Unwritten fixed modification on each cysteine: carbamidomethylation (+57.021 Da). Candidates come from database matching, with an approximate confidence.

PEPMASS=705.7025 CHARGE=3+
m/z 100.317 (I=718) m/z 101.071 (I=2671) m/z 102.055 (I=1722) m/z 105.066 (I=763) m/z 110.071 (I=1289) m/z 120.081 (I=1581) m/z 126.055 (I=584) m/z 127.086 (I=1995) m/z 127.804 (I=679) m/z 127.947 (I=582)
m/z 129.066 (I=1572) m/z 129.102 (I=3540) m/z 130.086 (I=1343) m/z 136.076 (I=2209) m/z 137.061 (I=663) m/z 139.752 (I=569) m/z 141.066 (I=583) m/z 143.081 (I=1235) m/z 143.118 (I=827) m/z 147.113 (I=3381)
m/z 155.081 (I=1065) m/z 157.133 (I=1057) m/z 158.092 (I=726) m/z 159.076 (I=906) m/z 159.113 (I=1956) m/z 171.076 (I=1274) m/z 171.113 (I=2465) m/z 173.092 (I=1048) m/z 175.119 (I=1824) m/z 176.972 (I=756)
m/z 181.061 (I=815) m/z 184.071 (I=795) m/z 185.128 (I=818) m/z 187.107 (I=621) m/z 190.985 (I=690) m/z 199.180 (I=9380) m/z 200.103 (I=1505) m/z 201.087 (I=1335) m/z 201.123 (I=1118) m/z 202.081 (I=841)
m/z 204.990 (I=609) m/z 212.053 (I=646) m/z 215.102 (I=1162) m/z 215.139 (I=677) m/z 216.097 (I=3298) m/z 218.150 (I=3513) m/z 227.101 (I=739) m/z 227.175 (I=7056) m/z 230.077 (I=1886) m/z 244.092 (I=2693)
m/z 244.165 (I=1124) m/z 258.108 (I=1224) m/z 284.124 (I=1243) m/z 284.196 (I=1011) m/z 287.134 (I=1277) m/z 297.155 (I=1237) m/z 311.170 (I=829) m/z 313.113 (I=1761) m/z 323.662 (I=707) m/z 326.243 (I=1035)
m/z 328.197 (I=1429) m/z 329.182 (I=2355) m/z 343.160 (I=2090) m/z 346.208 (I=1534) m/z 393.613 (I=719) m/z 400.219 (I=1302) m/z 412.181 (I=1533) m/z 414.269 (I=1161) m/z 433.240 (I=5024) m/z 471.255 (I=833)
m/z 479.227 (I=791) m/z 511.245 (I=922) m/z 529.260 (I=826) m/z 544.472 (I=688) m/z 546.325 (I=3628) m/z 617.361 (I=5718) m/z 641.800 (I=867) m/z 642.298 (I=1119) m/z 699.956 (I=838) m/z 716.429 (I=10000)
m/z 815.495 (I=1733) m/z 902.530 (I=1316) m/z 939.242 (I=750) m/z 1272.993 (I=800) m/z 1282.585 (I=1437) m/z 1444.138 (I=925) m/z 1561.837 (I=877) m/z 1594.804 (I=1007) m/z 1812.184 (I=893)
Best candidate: LIVDQSVNDDNSVVALSQAK, near certain
Elemental formula: C89H151N25O34 | Cleavages seen: 11 of 19 | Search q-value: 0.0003 | Organism: Brugia malayi
Assignments: 147.113 y(1); 218.150 y(2); 346.208 y(3); 433.240 y(4); 546.325 y(5); 617.361 y(6); 716.429 y(7); 815.495 y(8); 902.530 y(9); 227.175 b(2); 326.243 b(3); 129.102 y(1)-H2O; 130.086 y(1)-NH3; 201.123 y(2)-NH3; 328.197 y(3)-H2O; 329.182 y(3)-NH3; 1282.585 b(12)-H2O; 199.180 a(2); 143.118 VA-CO internal; 157.133 AL-CO internal; 159.113 SV-CO internal; 171.113 VA internal; 184.071 NS-H2O internal; 185.128 AL internal; 187.107 SV internal; 200.103 QA internal; 202.081 NS internal; 215.102 VD internal; 216.097 QS internal; 230.077 ND internal; 244.092 DQ internal; 284.196 VAL internal; 287.134 SQA internal; 343.160 VDQ internal; 400.219 NSVV internal; 101.071 imm Q

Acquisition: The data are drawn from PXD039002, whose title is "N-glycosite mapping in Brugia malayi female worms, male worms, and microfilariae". Sample species: Brugia malayi. Recorded for this sample: material: whole worms; time: adult male; treatment: PNGase F deglycosylation in 18O water; extract: total tryptic peptides (no enrichment). Digestion was done with trypsin. Instrument of acquisition: Q Exactive.